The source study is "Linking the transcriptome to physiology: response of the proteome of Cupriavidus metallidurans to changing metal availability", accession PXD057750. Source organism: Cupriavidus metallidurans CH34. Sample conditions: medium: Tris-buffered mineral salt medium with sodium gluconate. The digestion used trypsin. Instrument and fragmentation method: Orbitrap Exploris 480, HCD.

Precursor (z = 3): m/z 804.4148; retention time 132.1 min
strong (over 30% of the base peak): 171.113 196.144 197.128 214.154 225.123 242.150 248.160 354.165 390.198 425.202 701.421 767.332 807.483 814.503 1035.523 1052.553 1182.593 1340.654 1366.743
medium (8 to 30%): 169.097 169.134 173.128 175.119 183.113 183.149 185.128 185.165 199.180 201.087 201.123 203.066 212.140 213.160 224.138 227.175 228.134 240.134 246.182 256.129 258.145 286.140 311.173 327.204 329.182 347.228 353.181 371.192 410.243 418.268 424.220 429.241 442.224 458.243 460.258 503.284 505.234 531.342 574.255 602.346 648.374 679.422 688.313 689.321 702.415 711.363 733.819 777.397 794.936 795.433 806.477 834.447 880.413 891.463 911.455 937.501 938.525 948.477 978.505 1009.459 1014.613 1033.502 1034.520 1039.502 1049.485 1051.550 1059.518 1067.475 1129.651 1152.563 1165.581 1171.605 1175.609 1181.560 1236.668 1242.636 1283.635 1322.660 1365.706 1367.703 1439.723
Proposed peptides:
* VAEHGSGELESSVDSLIVVLNEK [0.99]
Monoisotopic mass: 2410.2227 Da
Precursor error: -0.1 ppm
Cleavages seen: 11 of 22
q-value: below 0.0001
Neutral mass: 2410.223 Da
Order taken from the database: V1-A2, E3-E8, S11-V13, S15-L16, N21-K23
Fragment ions: b2 171.113, y2-H2O 258.145, y3 390.198, y4 503.284, b10 2+ 505.234, y5 602.346, y6 701.421, b15-H2O 2+ 733.819, b8 767.332, y7 814.503, b9 880.413, b10 1009.459, y9 1014.613, y10 1129.651